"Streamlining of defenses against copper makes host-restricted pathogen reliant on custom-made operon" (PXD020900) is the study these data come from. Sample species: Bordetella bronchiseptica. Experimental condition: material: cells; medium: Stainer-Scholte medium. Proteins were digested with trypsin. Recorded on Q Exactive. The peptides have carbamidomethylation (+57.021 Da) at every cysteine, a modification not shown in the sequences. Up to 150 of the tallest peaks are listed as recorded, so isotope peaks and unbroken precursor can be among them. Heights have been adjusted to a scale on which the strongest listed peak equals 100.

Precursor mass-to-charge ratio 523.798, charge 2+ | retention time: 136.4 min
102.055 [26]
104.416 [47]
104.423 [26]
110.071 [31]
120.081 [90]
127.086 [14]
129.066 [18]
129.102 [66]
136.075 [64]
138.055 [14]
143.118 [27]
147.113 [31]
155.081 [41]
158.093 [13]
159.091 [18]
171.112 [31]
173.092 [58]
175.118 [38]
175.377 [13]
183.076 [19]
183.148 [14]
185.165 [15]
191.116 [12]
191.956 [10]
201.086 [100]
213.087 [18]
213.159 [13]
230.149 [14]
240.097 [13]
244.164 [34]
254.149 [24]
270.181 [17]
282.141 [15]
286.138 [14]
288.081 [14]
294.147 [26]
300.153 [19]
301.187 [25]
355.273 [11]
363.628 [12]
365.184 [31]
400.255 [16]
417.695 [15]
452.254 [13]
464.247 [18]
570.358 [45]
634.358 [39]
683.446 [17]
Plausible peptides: {"EAVLGLVAM[Oxidation]K": "99%"}
Molecular formula: C46H83N11O14S
Share of listed intensity explained: 46%
Bonds covered: 7 of 9
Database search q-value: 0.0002
Protein: Dihydrolipoyllysine-residue succinyltransferase (L490_3436, A0ABR4REN2)
Position in protein: 254-263
Taxon: Bordetella bronchiseptica
Neutral mass: 1045.581 Da
Peak assignments:
102.055 a1
129.102 y1-H2O
147.113 y1
173.092 a2
183.076 b2-H2O
201.086 b2
230.149 y2-CH4SO
270.181 internal-VLG
282.141 b3-H2O
294.147 y2
300.153 b3
301.187 y3-CH4SO
365.184 y3
400.255 y4-CH4SO
452.254 b5-H2O
464.247 y4
570.358 y6-CH4SO
634.358 y6
683.446 y7-CH4SO